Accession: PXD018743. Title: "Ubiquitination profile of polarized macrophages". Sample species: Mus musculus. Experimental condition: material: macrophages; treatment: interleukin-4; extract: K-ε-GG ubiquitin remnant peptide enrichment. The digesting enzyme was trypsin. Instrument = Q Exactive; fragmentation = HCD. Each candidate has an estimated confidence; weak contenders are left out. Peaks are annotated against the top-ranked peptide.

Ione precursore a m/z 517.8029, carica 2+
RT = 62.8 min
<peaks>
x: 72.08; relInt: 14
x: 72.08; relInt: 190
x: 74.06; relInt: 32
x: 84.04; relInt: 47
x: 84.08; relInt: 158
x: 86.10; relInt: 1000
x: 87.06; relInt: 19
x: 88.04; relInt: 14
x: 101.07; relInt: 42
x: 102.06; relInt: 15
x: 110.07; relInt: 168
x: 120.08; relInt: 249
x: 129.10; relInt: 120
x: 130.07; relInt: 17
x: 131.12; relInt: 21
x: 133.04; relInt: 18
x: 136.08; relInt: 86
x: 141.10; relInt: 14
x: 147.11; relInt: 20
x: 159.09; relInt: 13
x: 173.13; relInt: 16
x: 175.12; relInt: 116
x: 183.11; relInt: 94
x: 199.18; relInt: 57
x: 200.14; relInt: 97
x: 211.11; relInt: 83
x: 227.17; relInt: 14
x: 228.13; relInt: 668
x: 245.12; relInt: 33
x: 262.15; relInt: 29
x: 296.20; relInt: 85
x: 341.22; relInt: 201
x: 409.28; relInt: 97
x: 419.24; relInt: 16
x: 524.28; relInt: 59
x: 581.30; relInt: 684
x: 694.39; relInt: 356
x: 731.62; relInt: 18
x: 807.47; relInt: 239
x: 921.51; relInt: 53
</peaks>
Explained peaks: [(175.12, "y1 +R"), (262.15, "y2 +S"), (524.28, "y4 +YV"), (581.30, "y5 +G"), (694.39, "y6 +I"), (807.47, "y7 +L"), (921.51, "y8 +N"), (228.13, "b2 +LN"), (341.22, "b3 +L"), (245.12, "y2-NH3"), (211.11, "b2-NH3"), (200.14, "a2"), (199.18, "int. LI-CO"), (227.17, "int. LI"), (72.08, "immonium V"), (86.10, "immonium L/I"), (87.06, "immonium N"), (136.08, "immonium Y")]
Rank 1: LNLIGYVSR 0.99
Monoisotopic mass: 1033.5920 Da; Error: -0.8 ppm; Share of listed intensity explained: 76%; Bonds covered: 7 of 8; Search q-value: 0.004; Source protein: Biliverdin reductase A (Blvra, Q9CY64); Observed mass: 1033.591 Da; Order not shown by the fragments: Y6-V7